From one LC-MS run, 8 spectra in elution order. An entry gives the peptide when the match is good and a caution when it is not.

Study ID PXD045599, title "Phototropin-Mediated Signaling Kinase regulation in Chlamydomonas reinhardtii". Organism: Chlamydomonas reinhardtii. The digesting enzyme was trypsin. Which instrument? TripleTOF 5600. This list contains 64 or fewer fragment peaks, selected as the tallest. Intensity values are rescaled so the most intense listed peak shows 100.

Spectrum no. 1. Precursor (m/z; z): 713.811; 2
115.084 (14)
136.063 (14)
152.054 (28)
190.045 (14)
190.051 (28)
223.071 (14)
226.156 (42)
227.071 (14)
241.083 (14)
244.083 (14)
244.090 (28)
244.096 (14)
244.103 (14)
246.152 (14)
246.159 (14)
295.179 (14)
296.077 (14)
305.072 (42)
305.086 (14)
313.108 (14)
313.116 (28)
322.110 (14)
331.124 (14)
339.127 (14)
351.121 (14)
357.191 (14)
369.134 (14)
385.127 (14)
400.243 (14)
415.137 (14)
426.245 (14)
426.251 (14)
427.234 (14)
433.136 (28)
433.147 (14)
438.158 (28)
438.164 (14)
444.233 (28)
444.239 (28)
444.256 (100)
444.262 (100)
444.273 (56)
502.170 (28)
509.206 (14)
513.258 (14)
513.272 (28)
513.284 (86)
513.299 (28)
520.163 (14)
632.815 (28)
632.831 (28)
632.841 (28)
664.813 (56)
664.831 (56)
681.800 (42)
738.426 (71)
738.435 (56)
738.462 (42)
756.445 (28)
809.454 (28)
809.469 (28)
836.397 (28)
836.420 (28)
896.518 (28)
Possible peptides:
#1 [Acetyl]-M[Oxidation]DQSAPKS[Phospho]PTAR	firm
Explained peaks:
190.051 b1
246.159 y2
305.072 b2
331.124 internal-DQS
426.245 y4-18
427.234 y4-17
433.136 b3
444.256 y4
502.170 b4-18
513.284 y5-98
520.163 b4
664.813 prec-98(2+)
681.800 prec-64(2+)
738.426 y7-98
809.469 y8-98
836.397 y7

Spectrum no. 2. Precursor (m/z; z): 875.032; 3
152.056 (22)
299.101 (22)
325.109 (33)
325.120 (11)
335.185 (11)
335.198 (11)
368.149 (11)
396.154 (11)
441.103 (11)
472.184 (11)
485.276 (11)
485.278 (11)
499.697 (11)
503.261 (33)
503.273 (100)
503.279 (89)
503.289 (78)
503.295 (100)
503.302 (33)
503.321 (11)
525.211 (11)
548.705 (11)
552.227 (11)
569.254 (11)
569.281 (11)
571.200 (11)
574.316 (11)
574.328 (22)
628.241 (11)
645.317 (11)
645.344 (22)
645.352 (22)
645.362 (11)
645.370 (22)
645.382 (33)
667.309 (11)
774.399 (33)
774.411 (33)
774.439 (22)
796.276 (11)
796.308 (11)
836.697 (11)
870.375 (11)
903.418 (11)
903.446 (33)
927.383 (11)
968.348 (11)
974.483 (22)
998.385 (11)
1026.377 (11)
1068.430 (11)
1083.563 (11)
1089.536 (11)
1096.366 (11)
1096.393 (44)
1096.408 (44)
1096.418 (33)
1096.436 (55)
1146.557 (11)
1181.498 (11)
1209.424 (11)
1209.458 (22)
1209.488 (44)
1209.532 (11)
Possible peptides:
#1 VRS[Phospho]EDEGDGAITS[Phospho]GDAEEAAPASTK	fair
#2 VRS[Phospho]EDEGDGAIT[Phospho]SGDAEEAAPASTK	speculative
Explained peaks, assuming the first:
325.120 b5-18(2+)
335.198 y3
441.103 internal-TS[Phospho]GD
485.276 y5-18
503.279 y5
548.705 b10(2+)
552.227 b4
574.316 y6
645.352 y7
774.399 y8
796.276 b6
870.375 b8-98
903.446 y9
927.383 b9-98
968.348 b8
974.483 y10
1096.393 b10
1209.488 b11

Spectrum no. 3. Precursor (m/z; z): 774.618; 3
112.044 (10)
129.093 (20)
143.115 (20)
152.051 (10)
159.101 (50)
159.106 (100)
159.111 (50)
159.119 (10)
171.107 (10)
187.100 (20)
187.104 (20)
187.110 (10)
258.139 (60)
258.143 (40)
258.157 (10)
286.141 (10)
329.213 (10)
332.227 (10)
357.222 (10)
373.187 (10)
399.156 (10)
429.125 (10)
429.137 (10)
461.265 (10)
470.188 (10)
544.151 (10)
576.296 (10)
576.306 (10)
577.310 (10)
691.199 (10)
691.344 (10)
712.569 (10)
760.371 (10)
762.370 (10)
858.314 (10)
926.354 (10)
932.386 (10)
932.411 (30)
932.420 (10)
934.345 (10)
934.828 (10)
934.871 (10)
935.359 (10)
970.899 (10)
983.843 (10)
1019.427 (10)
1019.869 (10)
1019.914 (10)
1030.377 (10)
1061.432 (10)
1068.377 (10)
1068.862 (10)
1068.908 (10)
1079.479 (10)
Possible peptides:
#1 SVAVDS[Phospho]DEDM[Oxidation]FGDS[Phospho]DDEGKK	good
Explained peaks:
159.111 a2
187.110 b2
258.143 b3
286.141 internal-AVD
332.227 y3
461.265 y4
576.296 y5
712.569 y18(3+)
858.314 y7
932.386 y9-98
983.843 y17-98(2+)
1030.377 y9
1068.908 y19-98(2+)
1079.479 y10-98

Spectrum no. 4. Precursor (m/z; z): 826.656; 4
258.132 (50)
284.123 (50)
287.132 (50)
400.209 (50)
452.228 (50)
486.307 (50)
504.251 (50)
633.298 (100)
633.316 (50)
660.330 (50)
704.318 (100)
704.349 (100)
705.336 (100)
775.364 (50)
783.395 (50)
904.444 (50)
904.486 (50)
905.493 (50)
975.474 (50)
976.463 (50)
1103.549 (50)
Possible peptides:
#1 RSSGVGDRRPSQEGLPGPEAS[Phospho]QASLAESQGGR	speculative
#2 RSSGVGDRRPS[Phospho]QEGLPGPEASQASLAESQGGR	speculative
#3 RSS[Phospho]GVGDRRPSQEGLPGPEASQASLAESQGGR	speculative
#4 RS[Phospho]SGVGDRRPSQEGLPGPEASQASLAESQGGR	speculative
Explained peaks, assuming the first:
284.123 internal-GPE
287.132 internal-QAS
400.209 y8-18(2+)
504.251 y5
633.298 y6
633.316 b12-18(2+)
783.395 b15-17(2+)
904.444 y9
975.474 y10
1103.549 y11

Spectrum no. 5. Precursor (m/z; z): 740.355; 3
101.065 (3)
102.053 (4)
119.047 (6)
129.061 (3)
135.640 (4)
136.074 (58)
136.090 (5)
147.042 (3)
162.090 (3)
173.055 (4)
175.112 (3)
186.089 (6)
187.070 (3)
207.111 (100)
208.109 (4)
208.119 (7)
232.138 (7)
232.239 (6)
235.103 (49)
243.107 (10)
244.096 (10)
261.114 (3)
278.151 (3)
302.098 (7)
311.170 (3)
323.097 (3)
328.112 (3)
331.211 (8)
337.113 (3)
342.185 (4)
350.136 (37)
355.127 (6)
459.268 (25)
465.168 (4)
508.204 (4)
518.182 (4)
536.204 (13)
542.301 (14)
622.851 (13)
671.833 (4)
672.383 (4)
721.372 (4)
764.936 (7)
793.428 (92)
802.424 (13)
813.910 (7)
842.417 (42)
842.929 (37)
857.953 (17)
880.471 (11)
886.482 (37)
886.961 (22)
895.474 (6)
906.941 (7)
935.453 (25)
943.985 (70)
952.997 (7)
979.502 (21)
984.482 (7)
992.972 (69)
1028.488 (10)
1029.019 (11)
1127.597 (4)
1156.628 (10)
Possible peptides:
#1 YADGEGGQVAYIAQRT[Phospho]QVGR	firm
Explained peaks:
136.074 Y immonium
173.055 internal-DG
186.089 internal-GQ
187.070 internal-AD
207.111 a2
232.138 y2
235.103 b2
243.107 internal-GGQ
302.098 internal-DGE
331.211 y3
350.136 b3
459.268 y4
508.204 a5
518.182 b5-18
536.204 b5
542.301 y5-98
622.851 y11-98(2+)
671.833 y11(2+)
672.383 y12-98(2+)
721.372 y12(2+)
764.936 y14-98(2+)
793.428 y15-98(2+)
813.910 y14(2+)
842.417 y15(2+)
857.953 y16-98(2+)
906.941 y16(2+)
935.453 y17(2+)
943.985 y18-98(2+)
979.502 y19-98(2+)
992.972 y18(2+)
1028.488 y19(2+)

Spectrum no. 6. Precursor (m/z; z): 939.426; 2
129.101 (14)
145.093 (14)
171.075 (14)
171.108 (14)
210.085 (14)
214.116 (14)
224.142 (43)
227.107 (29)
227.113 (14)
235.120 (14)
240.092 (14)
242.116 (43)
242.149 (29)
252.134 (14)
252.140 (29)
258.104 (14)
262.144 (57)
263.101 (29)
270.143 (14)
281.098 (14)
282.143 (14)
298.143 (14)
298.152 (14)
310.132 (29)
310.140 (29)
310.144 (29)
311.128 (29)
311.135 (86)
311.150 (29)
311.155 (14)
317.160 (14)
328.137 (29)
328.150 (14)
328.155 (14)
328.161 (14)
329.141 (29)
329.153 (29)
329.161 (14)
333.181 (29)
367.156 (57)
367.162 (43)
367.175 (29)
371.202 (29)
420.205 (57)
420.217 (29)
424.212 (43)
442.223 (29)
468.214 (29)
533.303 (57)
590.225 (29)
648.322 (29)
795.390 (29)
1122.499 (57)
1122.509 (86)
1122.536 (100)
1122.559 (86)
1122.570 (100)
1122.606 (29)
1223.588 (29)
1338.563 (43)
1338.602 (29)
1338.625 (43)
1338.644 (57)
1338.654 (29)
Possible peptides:
#1 ATSS[Phospho]IDTPETFDLSADK	tentative
#2 ATS[Phospho]SIDTPETFDLSADK	speculative
#3 AT[Phospho]SSIDTPETFDLSADK	speculative
Explained peaks, assuming the first:
242.116 b3-18
262.144 y2
310.140 internal-TPE-18
328.150 internal-TPE
329.141 b4-98
333.181 y3
420.205 y4
442.223 b5-98
533.303 y5
648.322 y6
795.390 y7
1122.536 y10
1223.588 y11
1338.602 y12

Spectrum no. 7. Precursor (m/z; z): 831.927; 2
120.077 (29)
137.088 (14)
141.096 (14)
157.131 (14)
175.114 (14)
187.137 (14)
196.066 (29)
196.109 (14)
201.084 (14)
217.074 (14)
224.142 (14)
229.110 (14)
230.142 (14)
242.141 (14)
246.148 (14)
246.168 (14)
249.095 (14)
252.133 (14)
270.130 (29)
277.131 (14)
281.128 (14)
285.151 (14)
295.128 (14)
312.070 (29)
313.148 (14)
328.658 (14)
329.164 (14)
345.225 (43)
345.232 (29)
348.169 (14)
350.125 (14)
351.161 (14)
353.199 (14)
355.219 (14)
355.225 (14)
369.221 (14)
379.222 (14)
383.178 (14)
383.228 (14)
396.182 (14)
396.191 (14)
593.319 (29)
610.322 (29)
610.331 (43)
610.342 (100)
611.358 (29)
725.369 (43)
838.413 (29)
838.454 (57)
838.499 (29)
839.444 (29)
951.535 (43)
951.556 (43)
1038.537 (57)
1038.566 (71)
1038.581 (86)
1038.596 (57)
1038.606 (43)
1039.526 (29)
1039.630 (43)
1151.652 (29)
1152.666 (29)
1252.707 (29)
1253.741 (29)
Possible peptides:
#1 GSS[Phospho]VTLSIIDQHVAR	fair
#2 GS[Phospho]SVTLSIIDQHVAR	speculative
#3 GSSVT[Phospho]LSIIDQHVAR	speculative
Explained peaks, assuming the first:
313.148 b4-98
345.225 y3
593.319 y5-17
610.342 y5
725.369 y6
838.454 y7
951.535 y8
1038.566 y9
1151.652 y10
1152.666 y10 iso1
1252.707 y11

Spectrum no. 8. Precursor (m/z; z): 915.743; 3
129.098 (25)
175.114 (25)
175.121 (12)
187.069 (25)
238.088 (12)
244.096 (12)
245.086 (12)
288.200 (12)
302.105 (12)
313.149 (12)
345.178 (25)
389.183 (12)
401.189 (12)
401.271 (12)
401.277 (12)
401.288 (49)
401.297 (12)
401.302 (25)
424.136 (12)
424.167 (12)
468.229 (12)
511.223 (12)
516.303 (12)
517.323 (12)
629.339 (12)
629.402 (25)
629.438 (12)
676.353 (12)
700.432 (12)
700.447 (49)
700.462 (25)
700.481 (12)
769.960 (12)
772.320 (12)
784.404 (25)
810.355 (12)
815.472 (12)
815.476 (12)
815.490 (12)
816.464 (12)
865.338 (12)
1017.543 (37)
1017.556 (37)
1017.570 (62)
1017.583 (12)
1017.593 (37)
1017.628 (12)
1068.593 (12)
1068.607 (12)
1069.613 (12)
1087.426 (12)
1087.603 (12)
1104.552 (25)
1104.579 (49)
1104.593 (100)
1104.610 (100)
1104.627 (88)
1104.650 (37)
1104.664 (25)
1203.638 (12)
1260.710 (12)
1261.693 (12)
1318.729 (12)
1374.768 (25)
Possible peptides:
#1 SKES[Phospho]NEDEGEGEGGGVSTTDALDLLR	tentative
#2 S[Phospho]KESNEDEGEGEGGGVSTTDALDLLR	speculative
Explained peaks, assuming the first:
175.121 y1
288.200 y2
345.178 b3
401.288 y3
629.402 y5
700.432 y6
772.320 b7-98
815.472 y7
1017.556 y9
1087.426 b10-98
1104.593 y10
1203.638 y11